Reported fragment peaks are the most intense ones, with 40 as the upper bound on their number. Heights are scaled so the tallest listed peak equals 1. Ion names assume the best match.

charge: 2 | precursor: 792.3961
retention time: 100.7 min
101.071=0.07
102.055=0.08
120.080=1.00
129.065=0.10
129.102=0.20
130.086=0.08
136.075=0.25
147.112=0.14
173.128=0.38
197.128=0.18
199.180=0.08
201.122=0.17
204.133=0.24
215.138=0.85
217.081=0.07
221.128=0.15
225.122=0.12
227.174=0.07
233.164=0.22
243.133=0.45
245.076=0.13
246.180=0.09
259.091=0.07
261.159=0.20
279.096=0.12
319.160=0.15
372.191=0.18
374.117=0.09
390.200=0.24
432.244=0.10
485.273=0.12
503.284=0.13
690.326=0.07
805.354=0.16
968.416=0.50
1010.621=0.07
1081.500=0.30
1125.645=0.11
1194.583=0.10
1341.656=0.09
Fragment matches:
147.112 y1+
204.133 y2+
319.160 y3+
432.244 y4+
690.326 y6+
805.354 y7+
968.416 y8+
1081.500 y9+
1194.583 y10+
1341.656 y11+
243.133 b2+
390.200 b3+
503.284 b4+
129.102 y1-H2O+
130.086 y1-NH3+
225.122 b2-H2O+
372.191 b3-H2O+
485.273 b4-H2O+
102.055 a1+
215.138 a2+
199.180 internal LL-CO
217.081 internal DE-CO
227.174 internal LL
233.164 internal IF-CO
245.076 internal DE
259.091 internal EE
261.159 internal IF
279.096 internal YD
374.117 internal DEE
120.080 F immonium
136.075 Y immonium
Ranked matches:
1. EIFLLYDEELDGK, probability 99%
Modifications: none; Chemical formula: C73H110N14O25; Monoisotopic mass: 1582.7767 Da; Matched intensity: 83%; Protein's organism: Brugia malayi; Observed mass: 1582.778 Da; Order taken from the database: E1-I2

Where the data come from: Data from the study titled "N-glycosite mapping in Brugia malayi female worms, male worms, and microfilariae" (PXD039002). The material is from Brugia malayi. Experimental condition: material: microfilariae; time: microfilariae; treatment: PNGase F deglycosylation in 18O water; extract: total tryptic peptides (no enrichment). The proteins underwent trypsin digestion. Spectra from Q Exactive, fragmentation method HCD.